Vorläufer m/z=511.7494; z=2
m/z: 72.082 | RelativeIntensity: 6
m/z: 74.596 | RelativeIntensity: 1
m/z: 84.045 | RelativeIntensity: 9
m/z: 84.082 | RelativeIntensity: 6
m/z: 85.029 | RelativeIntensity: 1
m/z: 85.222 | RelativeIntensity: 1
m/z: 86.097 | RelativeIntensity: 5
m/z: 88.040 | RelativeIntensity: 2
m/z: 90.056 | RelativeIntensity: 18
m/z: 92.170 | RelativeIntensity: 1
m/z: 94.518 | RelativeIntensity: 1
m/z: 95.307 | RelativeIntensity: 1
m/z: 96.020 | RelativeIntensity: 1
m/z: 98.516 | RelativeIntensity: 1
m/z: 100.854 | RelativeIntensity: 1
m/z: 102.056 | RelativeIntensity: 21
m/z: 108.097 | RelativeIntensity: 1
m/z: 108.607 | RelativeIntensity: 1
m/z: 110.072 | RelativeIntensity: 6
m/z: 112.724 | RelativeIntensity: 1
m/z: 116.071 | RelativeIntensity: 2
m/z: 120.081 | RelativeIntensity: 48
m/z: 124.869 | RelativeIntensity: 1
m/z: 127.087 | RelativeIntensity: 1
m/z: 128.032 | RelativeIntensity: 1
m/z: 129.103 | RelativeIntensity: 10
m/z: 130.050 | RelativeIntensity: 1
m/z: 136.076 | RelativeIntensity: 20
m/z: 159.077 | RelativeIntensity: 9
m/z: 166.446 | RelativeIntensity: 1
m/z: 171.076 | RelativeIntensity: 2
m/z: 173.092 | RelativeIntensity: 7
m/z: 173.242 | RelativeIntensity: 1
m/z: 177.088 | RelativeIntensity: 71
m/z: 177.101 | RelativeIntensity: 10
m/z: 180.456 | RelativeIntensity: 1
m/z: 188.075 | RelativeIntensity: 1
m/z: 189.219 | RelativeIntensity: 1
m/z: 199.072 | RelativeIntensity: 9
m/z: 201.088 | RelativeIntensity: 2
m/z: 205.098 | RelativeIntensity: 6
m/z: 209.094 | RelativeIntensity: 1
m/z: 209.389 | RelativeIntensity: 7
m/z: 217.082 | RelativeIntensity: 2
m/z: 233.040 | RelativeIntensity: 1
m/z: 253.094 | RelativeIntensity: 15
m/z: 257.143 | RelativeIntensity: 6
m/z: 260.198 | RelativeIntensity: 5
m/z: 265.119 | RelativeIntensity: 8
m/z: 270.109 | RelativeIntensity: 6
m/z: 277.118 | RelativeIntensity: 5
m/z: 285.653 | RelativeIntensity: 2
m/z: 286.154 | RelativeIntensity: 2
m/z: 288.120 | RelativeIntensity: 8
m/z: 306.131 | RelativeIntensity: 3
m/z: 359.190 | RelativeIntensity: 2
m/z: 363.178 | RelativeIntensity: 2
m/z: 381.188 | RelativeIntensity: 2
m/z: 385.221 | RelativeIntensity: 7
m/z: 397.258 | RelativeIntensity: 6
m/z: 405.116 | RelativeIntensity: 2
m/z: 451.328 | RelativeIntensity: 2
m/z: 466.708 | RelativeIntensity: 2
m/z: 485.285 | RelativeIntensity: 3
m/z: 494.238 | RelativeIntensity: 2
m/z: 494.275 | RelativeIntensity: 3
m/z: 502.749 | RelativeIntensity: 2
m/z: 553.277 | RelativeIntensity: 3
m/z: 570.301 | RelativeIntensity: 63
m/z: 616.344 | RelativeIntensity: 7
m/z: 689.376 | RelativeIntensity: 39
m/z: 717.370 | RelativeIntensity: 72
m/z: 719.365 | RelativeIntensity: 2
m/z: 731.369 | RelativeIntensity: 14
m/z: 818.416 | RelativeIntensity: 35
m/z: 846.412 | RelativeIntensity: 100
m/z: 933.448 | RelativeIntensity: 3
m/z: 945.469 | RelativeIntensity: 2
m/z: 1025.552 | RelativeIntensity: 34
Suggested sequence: REVQGFESA, very high
PTMs: none | Chemical formula: C43H67N13O16 | Theoretical neutral mass: 1021.4829 Da | Precursor mass error: +1.3 ppm | Share of listed intensity explained: 72% | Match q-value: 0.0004 | Residues the ladder does not order: R1-E2
Annotated peaks: [(72.082, "imm. V"), (84.045, "imm. E-H2O"), (90.056, "y1"), (102.056, "imm. E"), (120.081, "imm. F"), (159.077, "y2-H2O"), (177.088, "y2"), (177.101, "int GF-CO"), (199.072, "int ES-H2O"), (205.098, "int GF"), (217.082, "int ES"), (257.143, "b4(2+)"), (277.118, "int FE"), (285.653, "b5(2+)"), (286.154, "b2"), (288.120, "y3-H2O"), (306.131, "y3"), (359.190, "b6(2+)"), (385.221, "b3"), (502.749, "precursor-H2O(2+)"), (553.277, "b5-NH3"), (570.301, "b5"), (689.376, "a6"), (717.370, "b6"), (818.416, "a7"), (846.412, "b7"), (933.448, "b8")]

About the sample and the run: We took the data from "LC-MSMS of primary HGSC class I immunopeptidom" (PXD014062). The sample was taken from Homo sapiens. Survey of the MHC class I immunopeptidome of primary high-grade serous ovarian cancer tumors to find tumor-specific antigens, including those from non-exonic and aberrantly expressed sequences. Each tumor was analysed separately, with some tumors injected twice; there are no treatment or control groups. Experimental condition: material: ovarian tumor tissue; clinical group: high-grade serous ovarian carcinoma; extract: MHC class I immunoprecipitated peptides (W6/32). No protease digestion was performed before the peptides were measured. The mass spectrometer used for acquisition was Q Exactive HF.